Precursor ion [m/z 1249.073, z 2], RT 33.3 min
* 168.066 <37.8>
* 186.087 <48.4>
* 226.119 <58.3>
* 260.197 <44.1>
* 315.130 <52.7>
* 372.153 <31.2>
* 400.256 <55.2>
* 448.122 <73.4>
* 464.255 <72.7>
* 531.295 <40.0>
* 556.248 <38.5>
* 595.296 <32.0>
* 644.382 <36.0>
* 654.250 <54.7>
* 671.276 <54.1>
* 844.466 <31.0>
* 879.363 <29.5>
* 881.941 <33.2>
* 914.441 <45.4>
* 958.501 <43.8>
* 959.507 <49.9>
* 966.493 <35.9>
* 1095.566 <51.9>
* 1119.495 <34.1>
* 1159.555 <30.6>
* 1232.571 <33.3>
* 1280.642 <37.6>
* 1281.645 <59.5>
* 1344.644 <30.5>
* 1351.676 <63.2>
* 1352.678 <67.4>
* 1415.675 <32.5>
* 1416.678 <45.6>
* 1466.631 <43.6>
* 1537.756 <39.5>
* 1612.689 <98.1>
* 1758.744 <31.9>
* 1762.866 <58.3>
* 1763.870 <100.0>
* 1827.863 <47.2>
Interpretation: ANEQNNPQWANAHNAELMGM(+15.99)LK
Probability correct: 85%
Other possibilities: ANEQNNPQWANAHNAELM(+15.99)GMLK, probability 5%
Same sequence; the site is what is uncertain.
Modified residues: oxidation on M20
Elemental formula: C104H161N33O35S2
Precursor neutral mass: 2496.131 Da
Stretches of unproven order: A1-N2, Q4-N6, P7-W9, N11-A12, H13-L17, G19-M20, L21-K22
Fragment annotation under the best match: {"186.087": "b2", "260.197": "y2", "315.130": "b3", "372.153": "int(NEQ)", "400.256": "y4-CH4SO", "464.255": "y4", "531.295": "y5-CH4SO", "595.296": "y5", "644.382": "y6-CH4SO", "654.250": "b6-NH3", "671.276": "b6", "844.466": "y8-CH4SO", "879.363": "b8-NH3", "958.501": "y9-CH4SO", "959.507": "y9-CH4SO M+1", "1095.566": "y10-CH4SO", "1159.555": "y10", "1280.642": "y12-CH4SO", "1344.644": "y12", "1351.676": "y13-CH4SO", "1352.678": "y13-CH4SO M+1", "1415.675": "y13", "1416.678": "y13 M+1", "1537.756": "y14-CH4SO", "1762.866": "y16-CH4SO", "1763.870": "y16-CH4SO M+1"}

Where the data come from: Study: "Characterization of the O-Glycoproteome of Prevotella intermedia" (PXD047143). This one is from Prevotella intermedia ATCC 25611 = DSM 20706. Experimental condition: strain: ATCC 25611. enzyme=trypsin. MS/MS acquired on Orbitrap Fusion Lumos.